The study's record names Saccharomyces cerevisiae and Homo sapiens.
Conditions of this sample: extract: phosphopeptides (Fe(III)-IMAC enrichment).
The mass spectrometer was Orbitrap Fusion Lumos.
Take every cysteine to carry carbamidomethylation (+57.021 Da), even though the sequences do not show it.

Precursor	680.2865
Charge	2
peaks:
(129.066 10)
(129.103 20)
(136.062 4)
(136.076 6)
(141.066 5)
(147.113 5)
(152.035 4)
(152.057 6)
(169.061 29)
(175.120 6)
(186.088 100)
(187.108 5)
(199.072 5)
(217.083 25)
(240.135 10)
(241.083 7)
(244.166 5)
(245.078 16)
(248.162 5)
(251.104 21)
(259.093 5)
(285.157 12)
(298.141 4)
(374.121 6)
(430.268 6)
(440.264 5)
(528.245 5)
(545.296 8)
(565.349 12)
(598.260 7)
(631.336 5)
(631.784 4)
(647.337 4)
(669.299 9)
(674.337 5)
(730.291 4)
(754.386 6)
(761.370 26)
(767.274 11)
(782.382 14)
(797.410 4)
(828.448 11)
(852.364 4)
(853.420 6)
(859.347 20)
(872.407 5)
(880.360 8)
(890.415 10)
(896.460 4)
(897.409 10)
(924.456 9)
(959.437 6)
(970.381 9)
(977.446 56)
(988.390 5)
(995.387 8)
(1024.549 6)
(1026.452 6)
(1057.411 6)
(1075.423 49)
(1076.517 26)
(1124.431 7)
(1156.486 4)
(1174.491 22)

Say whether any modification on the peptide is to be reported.
Yes. To report: phosphorylation on S9.

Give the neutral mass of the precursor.
1358.558 Da. Working: subtract the proton mass 1.00728 from the m/z, then multiply by 2.

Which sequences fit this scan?
GQVSESEDS(+79.97)ITK (90%) or GQVSESEDSIT(+79.97)K (10%)
The fragments leave the site open.

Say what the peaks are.
  129.103 y1-H2O
  147.113 y1
  169.061 b2-NH3
  186.088 b2
  187.108 internal-VS
  199.072 internal-SE-H2O
  217.083 internal-SE
  245.078 internal-ED
  248.162 y2
  285.157 b3
  430.268 y4-H3PO4
  528.245 y4
  545.296 y5-H3PO4
  674.337 y6-H3PO4
  761.370 y7-H3PO4
  859.347 y7
  890.415 y8-H3PO4
  970.381 y8-H2O
  977.446 y9-H3PO4
  988.390 y8
  1057.411 y9-H2O
  1075.423 y9
  1076.517 y10-H3PO4
  1156.486 y10-H2O
  1174.491 y10

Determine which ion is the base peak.
The signal at m/z 186.088 corresponds to b2, namely the first 2 residues (GQ), charge 1+.

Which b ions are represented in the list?
b2 and b3.

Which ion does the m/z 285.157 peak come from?
m/z 285.157 is b3: the first 3 residues (GQV), charge 1+.

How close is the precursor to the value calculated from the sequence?
The computed m/z is 680.2874; the error is therefore -1.3 ppm.